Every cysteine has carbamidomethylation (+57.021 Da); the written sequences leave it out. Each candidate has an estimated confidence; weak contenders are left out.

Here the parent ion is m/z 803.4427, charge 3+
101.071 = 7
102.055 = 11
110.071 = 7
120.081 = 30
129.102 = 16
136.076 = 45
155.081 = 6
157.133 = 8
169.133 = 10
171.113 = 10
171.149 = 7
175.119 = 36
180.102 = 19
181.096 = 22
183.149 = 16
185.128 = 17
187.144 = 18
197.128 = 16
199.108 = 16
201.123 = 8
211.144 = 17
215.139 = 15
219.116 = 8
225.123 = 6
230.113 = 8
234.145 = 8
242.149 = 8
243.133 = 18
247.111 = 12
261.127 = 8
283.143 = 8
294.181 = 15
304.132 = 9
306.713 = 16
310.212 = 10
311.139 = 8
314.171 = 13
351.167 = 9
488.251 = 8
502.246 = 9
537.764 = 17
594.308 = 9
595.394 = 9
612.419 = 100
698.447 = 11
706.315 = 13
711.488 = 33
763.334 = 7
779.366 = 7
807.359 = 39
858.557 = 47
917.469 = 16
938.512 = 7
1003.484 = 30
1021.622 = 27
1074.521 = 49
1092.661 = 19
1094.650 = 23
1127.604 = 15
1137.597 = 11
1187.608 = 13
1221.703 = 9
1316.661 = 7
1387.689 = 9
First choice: [-17.0265]-QISQEHTPVALEAYFVPLVKR (prob. 99%)
PTMs: cyclisation to pyroglutamate on the N-terminus
Protein: Serine/threonine-protein phosphatase 2A 65 kDa regulatory subunit A beta isoform (PPP2R1B, P30154)
Organism: Homo sapiens
Stretches of unproven order: Q1-I2, S3-H6, P8-V9, P17-K20
Labelled peaks: 175.119 (y1) | 612.419 (y5) | 306.713 (y5++) | 711.488 (y6) | 858.557 (y7) | 1021.622 (y8) | 1092.661 (y9) | 1221.703 (y10) | 225.123 (b2) | 706.315 (b6) | 807.359 (b7) | 1003.484 (b9) | 502.246 (b9++) | 1074.521 (b10) | 537.764 (b10++) | 1187.608 (b11) | 594.308 (b11++) | 1316.661 (b12) | 1387.689 (b13) | 595.394 (y5-NH3) | 197.128 (a2) | 779.366 (a7) | 157.133 (internal AL-CO) | 171.113 (internal VA) | 181.096 (internal TP-H2O) | 183.149 (internal PL-CO) | 185.128 (internal AL) | 199.108 (internal TP) | 201.123 (internal IS) | 211.144 (internal PL) | 215.139 (internal LE-CO) | 243.133 (internal LE) | 283.143 (internal YF-CO) | 310.212 (internal VPL) | 311.139 (internal YF) | 314.171 (internal ALE) | 101.071 (imm Q) | 102.055 (imm E) | 110.071 (imm H) | 120.081 (imm F) | 136.076 (imm Y)

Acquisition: This sample is of Homo sapiens origin. The sample: material: breast tumour tissue (FFPE) spiked with super-SILAC mix. Digestion of the proteins employed trypsin. The data were collected using HCD fragmentation.